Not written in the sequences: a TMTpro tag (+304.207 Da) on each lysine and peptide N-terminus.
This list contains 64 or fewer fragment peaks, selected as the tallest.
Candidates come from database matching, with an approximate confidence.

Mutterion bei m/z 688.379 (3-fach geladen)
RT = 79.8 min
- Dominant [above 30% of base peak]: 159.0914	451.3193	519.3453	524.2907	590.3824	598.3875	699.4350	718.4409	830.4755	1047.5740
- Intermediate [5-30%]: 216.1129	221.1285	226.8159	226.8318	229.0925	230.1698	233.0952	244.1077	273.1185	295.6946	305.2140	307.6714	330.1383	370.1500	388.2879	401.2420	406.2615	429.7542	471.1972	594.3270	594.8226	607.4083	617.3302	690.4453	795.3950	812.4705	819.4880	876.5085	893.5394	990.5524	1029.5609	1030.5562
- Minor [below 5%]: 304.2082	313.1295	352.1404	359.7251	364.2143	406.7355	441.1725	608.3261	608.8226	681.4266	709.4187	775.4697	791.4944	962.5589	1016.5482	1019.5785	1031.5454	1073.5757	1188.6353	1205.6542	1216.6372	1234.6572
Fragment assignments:
159.09 imm W
216.11 internal GW-CO
229.09 internal GNG
233.10 internal MT
244.11 internal GW
273.12 internal TGN
305.21 whole tag
330.14 internal TGNG
406.26 b1
406.74 y4-H2O++
451.32 y1
519.35 b2
590.38 b3
598.39 y2
681.43 y3-H2O
690.45 a4
699.44 y3
718.44 b4
791.49 a5
812.47 y4-H2O
819.49 b5
830.48 y4
876.51 b6
962.56 a7
990.55 b7
1016.55 y5
1019.58 a8
1029.56 b8-H2O
1030.56 b8-NH3
1047.57 b8
1073.58 y6
1216.64 b9-NH3
Sequence: TLAQTGNGWMTFK
Certainty: 0.99
Other possibilities: -
PTMs: only the fixed ones | Source protein: Ribonucleoside-diphosphate reductase (nrdA, Q6MLM3) | Protein positions: 397-409 | Organism: Bdellovibrio bacteriovorus | Neutral mass: 2062.115 Da | Residues whose order the peaks leave open: none

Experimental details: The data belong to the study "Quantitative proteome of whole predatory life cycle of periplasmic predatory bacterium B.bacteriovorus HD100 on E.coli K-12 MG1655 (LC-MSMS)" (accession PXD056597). organism=Bdellovibrio bacteriovorus HD100. The sample: strain: HD100 and K-12 MG1655; material: cell pellet; genotype: wild type; medium: Ca/HEPES buffer. Proteolysis: trypsin. Instrument = Orbitrap Fusion Lumos.